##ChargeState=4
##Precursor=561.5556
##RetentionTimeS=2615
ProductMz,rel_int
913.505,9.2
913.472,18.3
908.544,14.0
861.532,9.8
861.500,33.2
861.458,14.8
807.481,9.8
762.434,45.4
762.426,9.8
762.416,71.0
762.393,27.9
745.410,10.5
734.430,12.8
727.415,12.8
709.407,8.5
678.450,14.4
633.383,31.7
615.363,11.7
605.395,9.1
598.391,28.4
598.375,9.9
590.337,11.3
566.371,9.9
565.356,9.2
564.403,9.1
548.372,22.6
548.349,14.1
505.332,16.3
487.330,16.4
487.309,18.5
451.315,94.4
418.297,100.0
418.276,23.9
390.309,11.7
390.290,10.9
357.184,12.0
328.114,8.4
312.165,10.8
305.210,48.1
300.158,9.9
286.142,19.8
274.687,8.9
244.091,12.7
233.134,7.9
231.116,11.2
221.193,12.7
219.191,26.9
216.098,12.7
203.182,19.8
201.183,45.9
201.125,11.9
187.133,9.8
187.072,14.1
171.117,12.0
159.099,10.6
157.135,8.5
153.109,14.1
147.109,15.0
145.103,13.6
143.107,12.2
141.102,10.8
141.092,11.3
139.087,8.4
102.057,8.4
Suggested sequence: [iTRAQ8plex]-ISQEVLGDALGEEFK[iTRAQ8plex]
Confidence: near certain, 99%
Lower-ranked matches: none close
Elemental formula: C86[13C]14H163N23[15N]2O32
Theoretical neutral mass: 2242.2306 Da
Precursor mass error: -16.6 ppm
Cleavages seen: 9 of 14
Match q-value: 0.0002
Order taken from the database: L6-L10, G11-E12
Annotated peaks:
immonium E	102.057
GDA internal	244.091
LGD internal	286.142
DAL internal	300.158
whole tag	305.210
a1	390.309
b1	418.297
y1	451.315
b2-H2O	487.309
b2	505.332
y2	598.391
a3	605.395
b3-H2O	615.363
b3	633.383
y3-H2O	709.407
y3	727.415
a4	734.430
b4-NH3	745.410
b4	762.426
y13-NH3++	861.458
b5	861.500
y14++	913.472
y5	913.505

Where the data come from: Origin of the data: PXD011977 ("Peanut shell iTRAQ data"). Origin (species): Arachis hypogaea. Conditions of this sample: run type: fraction series; material: shell; extract: high-pH reversed-phase peptide fraction; itraq channels: mixed treatment conditions. Proteolysis: trypsin. Spectrometer: TripleTOF 5600.